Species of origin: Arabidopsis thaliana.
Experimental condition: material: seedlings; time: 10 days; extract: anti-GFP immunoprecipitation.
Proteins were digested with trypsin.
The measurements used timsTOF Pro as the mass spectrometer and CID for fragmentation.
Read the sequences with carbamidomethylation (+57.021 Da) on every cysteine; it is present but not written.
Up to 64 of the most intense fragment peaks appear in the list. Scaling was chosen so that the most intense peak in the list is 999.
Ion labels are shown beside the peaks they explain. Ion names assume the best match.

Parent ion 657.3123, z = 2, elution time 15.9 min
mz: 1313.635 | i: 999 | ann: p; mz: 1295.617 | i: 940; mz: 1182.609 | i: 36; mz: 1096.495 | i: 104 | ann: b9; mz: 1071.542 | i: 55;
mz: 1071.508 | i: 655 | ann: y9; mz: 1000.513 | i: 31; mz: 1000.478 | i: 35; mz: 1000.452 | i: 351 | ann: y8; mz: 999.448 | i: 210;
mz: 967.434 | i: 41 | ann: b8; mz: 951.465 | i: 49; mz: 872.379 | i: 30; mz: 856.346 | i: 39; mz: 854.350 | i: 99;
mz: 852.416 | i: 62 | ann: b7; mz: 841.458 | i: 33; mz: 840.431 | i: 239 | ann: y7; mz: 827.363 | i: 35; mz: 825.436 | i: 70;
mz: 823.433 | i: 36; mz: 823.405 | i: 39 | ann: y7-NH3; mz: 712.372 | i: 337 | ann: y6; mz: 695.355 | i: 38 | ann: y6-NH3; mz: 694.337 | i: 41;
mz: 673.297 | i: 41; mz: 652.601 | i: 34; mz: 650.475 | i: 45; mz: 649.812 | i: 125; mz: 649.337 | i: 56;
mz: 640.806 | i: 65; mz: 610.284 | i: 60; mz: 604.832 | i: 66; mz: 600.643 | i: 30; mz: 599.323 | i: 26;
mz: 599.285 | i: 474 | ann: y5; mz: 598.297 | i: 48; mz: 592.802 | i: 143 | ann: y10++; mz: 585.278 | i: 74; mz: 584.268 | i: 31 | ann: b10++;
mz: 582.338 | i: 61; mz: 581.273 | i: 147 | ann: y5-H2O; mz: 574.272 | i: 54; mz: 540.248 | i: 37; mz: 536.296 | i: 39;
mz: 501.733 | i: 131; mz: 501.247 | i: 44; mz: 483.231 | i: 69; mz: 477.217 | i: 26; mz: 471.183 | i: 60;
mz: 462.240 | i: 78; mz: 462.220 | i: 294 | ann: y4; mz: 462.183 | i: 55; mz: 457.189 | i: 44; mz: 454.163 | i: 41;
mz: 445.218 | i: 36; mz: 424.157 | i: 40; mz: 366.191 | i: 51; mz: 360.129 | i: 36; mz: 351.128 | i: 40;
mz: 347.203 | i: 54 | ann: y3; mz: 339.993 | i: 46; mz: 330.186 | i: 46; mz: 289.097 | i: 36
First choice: ELACQIHDEAK, 0.99
PTMs: only the fixed ones | Molecular formula: C54H88N16O20S | Mass error: +1.4 ppm | Share of listed intensity explained: 54% | Bond coverage: 10 of 10 | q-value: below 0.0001 | Order not shown by the fragments: none